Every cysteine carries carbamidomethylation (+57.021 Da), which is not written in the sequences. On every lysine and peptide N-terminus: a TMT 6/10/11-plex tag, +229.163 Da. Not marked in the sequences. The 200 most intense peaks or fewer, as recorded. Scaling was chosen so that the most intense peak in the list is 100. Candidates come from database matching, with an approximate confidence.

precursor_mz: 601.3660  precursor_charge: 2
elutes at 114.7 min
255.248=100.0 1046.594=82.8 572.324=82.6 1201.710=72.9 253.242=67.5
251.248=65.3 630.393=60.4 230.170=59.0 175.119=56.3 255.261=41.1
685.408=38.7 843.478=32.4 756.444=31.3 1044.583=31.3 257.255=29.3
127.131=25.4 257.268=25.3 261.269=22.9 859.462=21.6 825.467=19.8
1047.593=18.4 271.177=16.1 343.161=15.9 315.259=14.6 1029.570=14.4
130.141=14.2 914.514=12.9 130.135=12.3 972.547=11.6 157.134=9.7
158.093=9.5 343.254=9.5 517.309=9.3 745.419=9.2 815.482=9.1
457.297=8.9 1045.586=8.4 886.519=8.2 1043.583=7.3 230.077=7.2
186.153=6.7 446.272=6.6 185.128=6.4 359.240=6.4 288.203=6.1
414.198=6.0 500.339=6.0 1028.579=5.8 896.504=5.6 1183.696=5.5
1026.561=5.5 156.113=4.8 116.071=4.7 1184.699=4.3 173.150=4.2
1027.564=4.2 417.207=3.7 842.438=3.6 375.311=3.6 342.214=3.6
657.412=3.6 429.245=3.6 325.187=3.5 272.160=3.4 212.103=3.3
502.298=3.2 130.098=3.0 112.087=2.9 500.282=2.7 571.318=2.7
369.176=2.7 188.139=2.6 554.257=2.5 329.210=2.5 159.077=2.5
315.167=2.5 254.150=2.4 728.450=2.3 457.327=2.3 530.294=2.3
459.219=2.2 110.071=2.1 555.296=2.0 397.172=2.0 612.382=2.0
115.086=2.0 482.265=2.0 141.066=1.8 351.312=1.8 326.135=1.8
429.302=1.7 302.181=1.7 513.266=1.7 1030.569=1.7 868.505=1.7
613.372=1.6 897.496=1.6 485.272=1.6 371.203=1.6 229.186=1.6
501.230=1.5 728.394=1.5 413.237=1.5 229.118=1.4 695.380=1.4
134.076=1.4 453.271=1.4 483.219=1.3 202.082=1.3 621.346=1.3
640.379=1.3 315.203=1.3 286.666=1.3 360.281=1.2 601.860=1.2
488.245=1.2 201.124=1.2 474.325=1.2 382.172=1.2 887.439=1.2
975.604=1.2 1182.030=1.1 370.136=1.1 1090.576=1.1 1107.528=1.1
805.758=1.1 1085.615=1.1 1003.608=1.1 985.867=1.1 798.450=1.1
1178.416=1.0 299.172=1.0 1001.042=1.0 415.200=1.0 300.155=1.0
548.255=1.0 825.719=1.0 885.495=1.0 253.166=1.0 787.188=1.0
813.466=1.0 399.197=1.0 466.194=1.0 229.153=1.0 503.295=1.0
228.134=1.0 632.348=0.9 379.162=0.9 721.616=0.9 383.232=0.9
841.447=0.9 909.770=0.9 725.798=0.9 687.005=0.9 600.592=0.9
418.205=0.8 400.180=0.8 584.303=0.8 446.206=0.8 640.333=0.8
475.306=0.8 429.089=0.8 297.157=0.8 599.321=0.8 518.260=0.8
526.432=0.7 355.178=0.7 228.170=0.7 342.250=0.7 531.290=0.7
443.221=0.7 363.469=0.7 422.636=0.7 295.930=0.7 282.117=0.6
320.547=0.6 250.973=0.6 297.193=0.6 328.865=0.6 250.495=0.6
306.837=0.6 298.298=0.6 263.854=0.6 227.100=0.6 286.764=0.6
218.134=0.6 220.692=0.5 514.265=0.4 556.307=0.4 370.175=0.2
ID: LNDLASAIR
Confidence: 90%
Modified residues: only the fixed ones | Chemical formula: C49[13C]4H93N14[15N]O16 | Precursor mass error: +12.1 ppm | Matched intensity: 49% | Measured neutral mass: 1200.717 Da | Stretches of unproven order: none
Annotation:
112.087: imm R-NH3
127.131: reporter ion
130.135: reporter ion
130.141: reporter ion
158.093: y1-NH3
175.119: y1
230.170: cleaved tag
254.150: int. LAS-H2O
271.177: y2-NH3
272.160: int. LAS
288.203: y2
300.155: int. DLA
315.259: a1
342.214: y3-NH3
343.161: int. NDL
343.254: b1
359.240: y3
414.198: int. NDLA
415.200: int. NDLA isotope
429.245: y4-NH3
429.302: a2
446.272: y4
457.297: b2
500.282: y5-NH3
517.309: y5
555.296: b3-NH3
572.324: b3
612.382: y6-H2O
613.372: y6-NH3
630.393: y6
657.412: a4
685.408: b4
728.394: y7-NH3
728.450: a5
745.419: y7
756.444: b5
815.482: a6
825.467: b6-H2O
841.447: y8-H2O
842.438: y8-NH3
843.478: b6
859.462: y8
886.519: a7
896.504: b7-H2O
914.514: b7
1201.710: parent

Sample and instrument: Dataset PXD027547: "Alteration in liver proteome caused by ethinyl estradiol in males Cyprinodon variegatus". Sample organism: Cyprinodon variegatus. Experimental condition: run type: fraction series; material: liver; sex: male; TMT mix: 5 ethinyl estradiol 100 ng/L pools and 5 solvent control (DMSO) pools; time: 7 days exposure. Proteolytic enzyme: trypsin. The mass spectrometer used for acquisition was LTQ Orbitrap Elite.